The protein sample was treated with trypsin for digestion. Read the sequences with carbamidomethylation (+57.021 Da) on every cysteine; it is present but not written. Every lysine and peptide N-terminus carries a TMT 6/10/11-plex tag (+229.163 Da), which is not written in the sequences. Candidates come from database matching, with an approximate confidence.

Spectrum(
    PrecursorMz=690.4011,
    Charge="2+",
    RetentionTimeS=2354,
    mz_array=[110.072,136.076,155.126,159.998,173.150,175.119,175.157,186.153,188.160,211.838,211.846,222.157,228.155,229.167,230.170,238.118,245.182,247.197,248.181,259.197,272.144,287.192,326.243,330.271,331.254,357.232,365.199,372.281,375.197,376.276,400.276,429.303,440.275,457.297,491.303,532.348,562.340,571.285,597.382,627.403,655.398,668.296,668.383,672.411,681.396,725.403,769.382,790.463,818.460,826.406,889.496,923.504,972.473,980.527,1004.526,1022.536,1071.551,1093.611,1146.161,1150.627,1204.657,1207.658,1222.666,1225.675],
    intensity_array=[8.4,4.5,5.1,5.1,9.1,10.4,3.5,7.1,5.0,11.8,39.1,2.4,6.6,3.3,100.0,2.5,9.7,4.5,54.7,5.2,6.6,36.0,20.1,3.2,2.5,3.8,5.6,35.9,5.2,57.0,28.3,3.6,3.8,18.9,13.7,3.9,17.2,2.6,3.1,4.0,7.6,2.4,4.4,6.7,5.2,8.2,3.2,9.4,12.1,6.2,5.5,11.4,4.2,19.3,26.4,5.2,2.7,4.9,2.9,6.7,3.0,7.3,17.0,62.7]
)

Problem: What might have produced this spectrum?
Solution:
  GIGPTYADK (very strong, 99%)

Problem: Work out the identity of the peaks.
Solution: intact tag (230.170); y1 (376.276); b1 (287.192); a2 (372.281); b2 (400.276); b8 (1004.526); y7 (980.527); b3 (457.297); y3 (562.340); y2 (491.303); b6 (818.460); y6 (923.504); a6 (790.463); y4 (725.403); b5 (655.398); b7 (889.496); prec-18^2+ (681.396); a1 (259.197); y8 (1093.611); immonium Y (136.076); a5 (627.403); a3 (429.303)

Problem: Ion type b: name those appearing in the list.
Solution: b1, b2, b3, b5, b6, b7 and b8.

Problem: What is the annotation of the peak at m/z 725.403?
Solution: Peak m/z 725.403 -> y4: the last 4 residues (YADK), charge 1+.

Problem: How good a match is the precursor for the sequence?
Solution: Calc. m/z 690.4004, error +1.0 ppm.

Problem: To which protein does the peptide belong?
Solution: Adenylosuccinate synthetase (purA, Q31KI0), residues 131 to 139; the same sequence is also encoded elsewhere (other genes: 1).